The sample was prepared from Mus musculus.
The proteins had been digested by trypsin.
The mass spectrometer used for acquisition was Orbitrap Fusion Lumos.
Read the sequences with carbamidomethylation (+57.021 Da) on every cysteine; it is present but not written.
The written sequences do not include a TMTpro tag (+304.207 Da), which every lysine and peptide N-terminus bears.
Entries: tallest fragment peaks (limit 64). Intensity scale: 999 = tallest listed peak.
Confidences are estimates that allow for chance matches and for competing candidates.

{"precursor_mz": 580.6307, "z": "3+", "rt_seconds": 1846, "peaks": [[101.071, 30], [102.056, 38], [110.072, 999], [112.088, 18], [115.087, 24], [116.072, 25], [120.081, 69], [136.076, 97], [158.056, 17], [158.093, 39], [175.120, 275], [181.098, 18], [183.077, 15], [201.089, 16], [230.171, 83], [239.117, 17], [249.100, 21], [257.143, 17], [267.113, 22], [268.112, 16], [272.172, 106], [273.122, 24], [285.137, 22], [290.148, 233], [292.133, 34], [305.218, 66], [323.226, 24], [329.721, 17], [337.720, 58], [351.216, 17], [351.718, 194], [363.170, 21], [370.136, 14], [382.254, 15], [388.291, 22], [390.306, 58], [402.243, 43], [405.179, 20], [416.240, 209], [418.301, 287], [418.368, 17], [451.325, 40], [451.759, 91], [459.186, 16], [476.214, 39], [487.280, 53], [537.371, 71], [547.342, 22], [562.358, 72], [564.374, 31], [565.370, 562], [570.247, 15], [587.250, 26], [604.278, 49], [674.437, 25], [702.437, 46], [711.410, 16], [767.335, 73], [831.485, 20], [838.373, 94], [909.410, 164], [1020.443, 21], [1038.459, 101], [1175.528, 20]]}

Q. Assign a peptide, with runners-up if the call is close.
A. LFHEAAYQADDR - near certain, 99%

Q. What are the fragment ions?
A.
| m/z | ion |
|---|---|
| 101.07 | imm(Q) |
| 102.06 | imm(E) |
| 110.07 | imm(H) |
| 112.09 | imm(R-NH3) |
| 120.08 | imm(F) |
| 136.08 | imm(Y) |
| 158.09 | y1-NH3 |
| 175.12 | y1 |
| 183.08 | int EA-H2O |
| 201.09 | int EA |
| 239.12 | int HE-CO |
| 249.10 | int HE-H2O |
| 257.14 | int FH-CO |
| 267.11 | int HE |
| 273.12 | y2-NH3 |
| 285.14 | int FH |
| 290.15 | y2 |
| 292.13 | int YQ |
| 305.22 | whole tag |
| 351.72 | b3^2+ |
| 363.17 | int AYQ |
| 390.31 | a1 |
| 405.18 | y3 |
| 416.24 | b4^2+ |
| 418.30 | b1 |
| 451.76 | b5^2+ |
| 459.19 | y4-NH3 |
| 476.21 | y4 |
| 487.28 | b6^2+ |
| 537.37 | a2 |
| 565.37 | b2 |
| 587.25 | y5-NH3 |
| 604.28 | y5 |
| 674.44 | a3 |
| 702.44 | b3 |
| 767.34 | y6 |
| 838.37 | y7 |
| 909.41 | y8 |
| 1020.44 | y9-H2O |
| 1038.46 | y9 |
| 1175.53 | y10 |

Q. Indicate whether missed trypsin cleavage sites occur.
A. The peptide contains none.

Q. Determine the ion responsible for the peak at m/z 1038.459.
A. m/z: 1038.459 | Ion: y9 | Description: the last 9 residues (EAAYQADDR), charge 1+